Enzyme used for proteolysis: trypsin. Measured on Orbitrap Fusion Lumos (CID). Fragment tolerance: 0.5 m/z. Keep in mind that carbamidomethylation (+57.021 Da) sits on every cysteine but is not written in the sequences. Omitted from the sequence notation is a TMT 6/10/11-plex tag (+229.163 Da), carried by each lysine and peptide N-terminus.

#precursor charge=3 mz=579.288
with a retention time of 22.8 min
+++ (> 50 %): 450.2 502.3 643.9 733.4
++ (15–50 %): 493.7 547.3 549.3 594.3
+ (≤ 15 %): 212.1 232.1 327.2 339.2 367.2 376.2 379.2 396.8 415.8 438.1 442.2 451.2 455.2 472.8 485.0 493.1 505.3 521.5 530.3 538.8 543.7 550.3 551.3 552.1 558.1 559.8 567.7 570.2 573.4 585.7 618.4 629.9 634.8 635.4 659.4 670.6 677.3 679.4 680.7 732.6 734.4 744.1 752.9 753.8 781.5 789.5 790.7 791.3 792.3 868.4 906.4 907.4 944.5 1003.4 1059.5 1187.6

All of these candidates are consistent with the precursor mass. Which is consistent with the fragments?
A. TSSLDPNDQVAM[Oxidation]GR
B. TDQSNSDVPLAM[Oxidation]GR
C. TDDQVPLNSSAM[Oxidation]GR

Result: A, TSSLDPNDQVAM[Oxidation]GR. b and y ion matches: 19 for A, 4 for B and 3 for C.

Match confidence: near certain
Ion assignments: 232.1: y2, 379.2: y3, 450.2: y4, 549.3: y5, 677.3: y6, 339.2: y6++, 792.3: y7, 396.8: y7++, 906.4: y8, 1003.4: y9, 502.3: y9++, 559.8: y10++, 505.3: b3, 618.4: b4, 733.4: b5, 944.5: b7, 472.8: b7++, 1059.5: b8, 530.3: b8++, 1187.6: b9, 594.3: b9++, 643.9: b10++, 679.4: b11++, 752.9: b12++, 781.5: b13++, 634.8: b10-H2O++, 585.7: b9-H2O++ or b9-NH3++, 451.2: y4 isotope, 550.3: y5 isotope, 734.4: b5 isotope